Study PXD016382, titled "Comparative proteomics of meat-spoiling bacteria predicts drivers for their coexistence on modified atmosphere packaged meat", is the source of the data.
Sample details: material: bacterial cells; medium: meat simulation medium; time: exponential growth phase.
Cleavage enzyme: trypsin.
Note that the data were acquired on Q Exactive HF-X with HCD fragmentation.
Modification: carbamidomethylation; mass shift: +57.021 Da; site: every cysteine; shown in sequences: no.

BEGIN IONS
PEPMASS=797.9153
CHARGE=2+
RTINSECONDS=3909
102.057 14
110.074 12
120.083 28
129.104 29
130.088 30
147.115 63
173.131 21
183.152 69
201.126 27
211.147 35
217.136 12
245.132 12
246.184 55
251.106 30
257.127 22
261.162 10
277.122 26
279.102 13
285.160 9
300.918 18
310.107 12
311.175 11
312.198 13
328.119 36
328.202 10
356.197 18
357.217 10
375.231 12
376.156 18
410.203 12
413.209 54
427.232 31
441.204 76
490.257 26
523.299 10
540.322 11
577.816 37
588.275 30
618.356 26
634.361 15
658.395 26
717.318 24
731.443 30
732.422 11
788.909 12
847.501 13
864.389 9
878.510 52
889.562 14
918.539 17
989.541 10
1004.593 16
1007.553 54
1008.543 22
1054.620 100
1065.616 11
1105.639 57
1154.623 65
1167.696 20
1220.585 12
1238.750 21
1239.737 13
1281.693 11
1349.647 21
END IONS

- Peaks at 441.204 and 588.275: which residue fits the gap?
  The residue matching the gap of 147.071 is phenylalanine (F), residue mass 147.068.

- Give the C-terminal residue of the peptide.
  K = lysine.

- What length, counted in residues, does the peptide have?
  13 amino acid residues.

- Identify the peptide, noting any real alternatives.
  (-17.03)-QSEIFEFLKDEVK
How sure: secure, 99%
Other contenders: -

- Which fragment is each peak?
  102.057 immonium E, 120.083 immonium F, 129.104 y1-H2O, 130.088 y1-NH3, 147.115 y1, 246.184 y2, 261.162 internal-IF, 277.122 internal-FE, 310.107 b3-H2O, 328.119 b3, 357.217 y3-H2O, 375.231 y3, 413.209 a4, 441.204 b4, 490.257 y4, 577.816 y9(2+), 588.275 b5, 618.356 y5, 634.361 y10(2+), 717.318 b6, 731.443 y6, 788.909 parent-H2O(2+), 864.389 b7, 878.510 y7, 989.541 y8-H2O, 1007.553 y8, 1154.623 y9, 1349.647 b11
Likely interfering peptide: AANVALPVAALLWER/2 at m/z 797.47, with 257.127 b3, 356.197 b4, 540.322 b6, 1054.620 y9, 1238.750 y11